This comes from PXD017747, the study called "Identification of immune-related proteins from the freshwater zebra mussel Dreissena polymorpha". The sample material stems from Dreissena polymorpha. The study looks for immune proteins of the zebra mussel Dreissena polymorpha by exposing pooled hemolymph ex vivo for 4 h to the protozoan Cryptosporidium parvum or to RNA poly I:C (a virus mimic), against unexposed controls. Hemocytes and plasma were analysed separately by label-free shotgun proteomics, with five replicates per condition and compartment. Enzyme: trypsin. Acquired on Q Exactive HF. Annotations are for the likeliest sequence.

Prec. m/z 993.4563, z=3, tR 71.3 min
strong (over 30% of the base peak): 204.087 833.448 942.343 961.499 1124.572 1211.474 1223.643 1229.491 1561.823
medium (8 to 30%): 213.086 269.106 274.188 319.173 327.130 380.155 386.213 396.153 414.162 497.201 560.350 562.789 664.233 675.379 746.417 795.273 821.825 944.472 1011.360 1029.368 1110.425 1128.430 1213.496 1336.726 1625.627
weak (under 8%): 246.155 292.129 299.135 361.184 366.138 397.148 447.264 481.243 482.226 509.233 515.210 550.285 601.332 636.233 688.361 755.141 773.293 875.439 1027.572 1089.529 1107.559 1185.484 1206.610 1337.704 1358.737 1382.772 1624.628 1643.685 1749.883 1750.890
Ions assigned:
ion	m/z
y10	1124.572
y8	833.448
b12	1229.491
y11	1223.643
b12-18	1211.474
b9	942.343
y9	961.499
b11-18	1110.425
y5	560.350
b7	664.233
internal-PDN	327.130
b8	795.273
internal-PDNS	414.162
y3	319.173
y7	746.417
b10-18	1011.360
y9-17	944.472
internal-HM	269.106
y10^2	562.789
b16^2	821.825
b10	1029.368
y12	1336.726
y6	675.379
b16-17	1625.627
internal-PD	213.086
b16-18	1624.628
y16 13C	1750.890
y4	447.264
internal-YQ	292.129
y11-17	1206.610
y16^2	875.439
y16	1749.883
Sequence: (pyro)-QDGGGEHMFSVTPDNSLVYQSADLKGSR (0.99)
Modifications: cyclisation to pyroglutamate on the N-terminus; Theoretical neutral mass: 2977.3512 Da; Precursor mass error: -1.4 ppm; Intensity explained: 65%; Bond coverage: 15 of 27; Measured neutral mass: 2977.347 Da